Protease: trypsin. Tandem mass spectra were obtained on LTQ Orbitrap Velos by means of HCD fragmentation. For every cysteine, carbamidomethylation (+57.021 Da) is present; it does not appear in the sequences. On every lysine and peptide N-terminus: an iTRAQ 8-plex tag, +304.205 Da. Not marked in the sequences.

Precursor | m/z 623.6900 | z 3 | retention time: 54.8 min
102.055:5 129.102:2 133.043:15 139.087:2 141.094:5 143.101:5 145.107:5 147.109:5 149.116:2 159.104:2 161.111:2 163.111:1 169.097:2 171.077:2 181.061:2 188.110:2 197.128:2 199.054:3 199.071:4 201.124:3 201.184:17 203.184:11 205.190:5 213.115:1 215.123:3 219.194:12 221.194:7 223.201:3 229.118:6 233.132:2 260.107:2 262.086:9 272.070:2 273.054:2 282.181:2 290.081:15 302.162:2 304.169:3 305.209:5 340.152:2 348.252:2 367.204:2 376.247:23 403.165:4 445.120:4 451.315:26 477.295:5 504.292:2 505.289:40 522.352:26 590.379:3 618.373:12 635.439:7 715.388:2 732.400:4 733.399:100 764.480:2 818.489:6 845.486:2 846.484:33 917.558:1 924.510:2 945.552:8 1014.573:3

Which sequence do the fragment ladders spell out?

From precursor m/z 623.6900 and charge 3+, the neutral mass comes to 1868.048 Da.

y ions in order from the C-terminus, measured from water plus a proton (19.018):
y1 451.315: +432.297 = K(+304.21)
y2 522.352: +71.037 = A
y3 635.439: +113.087 = L/I
y4 764.480: +129.041 = E
y5 924.510: +160.030 = C(+57.02)
Interval from the last y ion to the full peptide (MH+): 944.55 = a gap, left open

b series | from N-terminus | start H+ (1.007):
b1 376.247: +375.240 = A with the terminal +304.21
b2 505.289: +129.042 = E
b3 618.373: +113.084 = L/I
b4 733.399: +115.026 = D
b5 846.484: +113.085 = L/I
b6 945.552: +99.068 = V

Answer: the peptide is AEIDLVCELAK, with calculated mass 1868.054 Da. Telling L from I takes more than these masses.

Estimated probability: 99%
Annotated peaks:
imm(E): 102.06
imm(C(cam)): 133.04
int. ID-CO: 201.12
int. ID: 229.12
int. VC: 260.11
int. CE-CO: 262.09
int. CE-H2O: 272.07
int. CE: 290.08
cleaved tag: 305.21
a1: 348.25
b1: 376.25
int. CEL: 403.17
y1: 451.32
a2: 477.30
b2: 505.29
y2: 522.35
a3: 590.38
b3: 618.37
y3: 635.44
b4-H2O: 715.39
b4: 733.40
y4: 764.48
a5: 818.49
b5: 846.48
a6: 917.56
y5: 924.51
b6: 945.55